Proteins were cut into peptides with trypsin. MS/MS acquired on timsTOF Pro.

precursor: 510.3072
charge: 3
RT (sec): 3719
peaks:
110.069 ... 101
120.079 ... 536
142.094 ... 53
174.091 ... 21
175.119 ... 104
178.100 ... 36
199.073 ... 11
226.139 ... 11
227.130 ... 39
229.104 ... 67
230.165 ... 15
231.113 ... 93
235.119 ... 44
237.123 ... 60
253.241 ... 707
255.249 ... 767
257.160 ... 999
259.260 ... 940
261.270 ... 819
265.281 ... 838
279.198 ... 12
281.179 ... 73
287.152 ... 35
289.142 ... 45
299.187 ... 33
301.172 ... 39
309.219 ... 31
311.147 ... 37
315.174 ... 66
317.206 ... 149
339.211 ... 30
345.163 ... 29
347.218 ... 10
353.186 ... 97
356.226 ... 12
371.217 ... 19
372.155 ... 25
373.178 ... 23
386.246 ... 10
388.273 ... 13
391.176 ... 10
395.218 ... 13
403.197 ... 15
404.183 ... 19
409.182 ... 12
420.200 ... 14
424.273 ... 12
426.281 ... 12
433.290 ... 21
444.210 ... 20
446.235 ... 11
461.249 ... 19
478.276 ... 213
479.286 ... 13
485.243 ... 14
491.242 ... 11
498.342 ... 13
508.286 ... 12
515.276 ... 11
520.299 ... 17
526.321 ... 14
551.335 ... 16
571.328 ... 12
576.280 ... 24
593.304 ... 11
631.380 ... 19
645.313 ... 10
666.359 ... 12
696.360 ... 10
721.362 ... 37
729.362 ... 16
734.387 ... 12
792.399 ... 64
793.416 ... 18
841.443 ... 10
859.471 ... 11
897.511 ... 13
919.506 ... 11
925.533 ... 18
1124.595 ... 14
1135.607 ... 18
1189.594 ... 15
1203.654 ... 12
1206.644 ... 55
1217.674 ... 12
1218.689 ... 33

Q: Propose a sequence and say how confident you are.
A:
1) (tmtpro)-K(tmtpro)AGADGFVR (0.99)

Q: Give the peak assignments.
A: immonium F = 120.079, y1 = 175.119, y2-NH3 = 257.160, b3^2 = 433.290, y4-NH3 = 461.249, y4 = 478.276, b5^2 = 526.321, y5-NH3 = 576.280, y5 = 593.304, y7 = 721.362, y8 = 792.399

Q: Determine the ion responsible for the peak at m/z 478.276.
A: The ion y4 accounts for m/z 478.276: the last 4 residues (GFVR), charge 1+.

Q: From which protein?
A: Protein HTATIP2 (H671_3g10108, A0A061IB05), residues 131 to 139 (not unique: other genes encoding it, 1).

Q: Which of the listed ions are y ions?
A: y1, y4, y5, y7 and y8.